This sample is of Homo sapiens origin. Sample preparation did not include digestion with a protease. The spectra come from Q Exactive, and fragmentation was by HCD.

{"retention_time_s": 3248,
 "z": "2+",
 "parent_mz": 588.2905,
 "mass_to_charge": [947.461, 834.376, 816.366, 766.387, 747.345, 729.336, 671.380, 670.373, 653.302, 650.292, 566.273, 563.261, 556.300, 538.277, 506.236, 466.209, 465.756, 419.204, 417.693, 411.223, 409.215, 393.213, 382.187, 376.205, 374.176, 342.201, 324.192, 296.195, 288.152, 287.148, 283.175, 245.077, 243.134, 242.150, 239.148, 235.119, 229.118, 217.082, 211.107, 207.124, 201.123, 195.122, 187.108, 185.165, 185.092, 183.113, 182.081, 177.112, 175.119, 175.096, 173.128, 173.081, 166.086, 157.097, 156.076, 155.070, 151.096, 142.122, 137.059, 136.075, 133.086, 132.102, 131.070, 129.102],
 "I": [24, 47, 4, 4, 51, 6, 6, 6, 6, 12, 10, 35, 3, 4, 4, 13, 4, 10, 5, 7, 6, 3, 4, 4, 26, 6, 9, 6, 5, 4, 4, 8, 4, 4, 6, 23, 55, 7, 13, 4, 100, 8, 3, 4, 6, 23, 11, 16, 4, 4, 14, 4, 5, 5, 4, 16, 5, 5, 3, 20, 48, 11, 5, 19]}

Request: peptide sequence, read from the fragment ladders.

Since the precursor at m/z 588.2905 has charge 2+, its neutral mass is 1174.566 Da.

y ladder, starting at 19.018 for water plus a proton, read from the C-terminus:
y1 182.081: +163.063 = Y
y3 466.209: +284.128 = maybe F + H; order not shown
y4 563.261: +97.052 = P
y5 650.292: +87.031 = S
y6 747.345: +97.053 = P
y7 834.376: +87.031 = S
y8 947.461: +113.085 = L/I
Remainder from the last y ion to MH+: 228.11 = maybe D + L/I, or E + V, or M + P; order not shown

b series, reading in from the N-terminus, initial value a proton (1.007):
b2 229.118: +228.111 = maybe D + L/I, or E + V, or M + P; order not shown
b3 342.201: +113.083 = L/I

So far the sequence reads [228.111]LSPSP[284.128]Y, with masses in place of the unread parts. L stands for leucine or isoleucine, which have the same mass.

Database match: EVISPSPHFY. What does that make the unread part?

Gap 228.111 -> EV (228.111)
Gap 284.128 -> HF (284.127)
Calculated mass 1174.566 Da; observed 1174.566 Da.

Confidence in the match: confident
Assigned peaks:
mz,ion
136.075,Y immonium
157.097,int SP-CO
182.081,y1
185.092,int SP
201.123,a2
207.124,int PH-CO
211.107,b2-H2O
229.118,b2
235.119,int PH
324.192,b3-H2O
342.201,b3
374.176,y6++
382.187,int PHF
411.223,b4-H2O
417.693,y7++
419.204,int PSPH
466.209,y3
563.261,y4
566.273,int PSPHF
650.292,y5
729.336,y6-H2O
747.345,y6
816.366,y7-H2O
834.376,y7
947.461,y8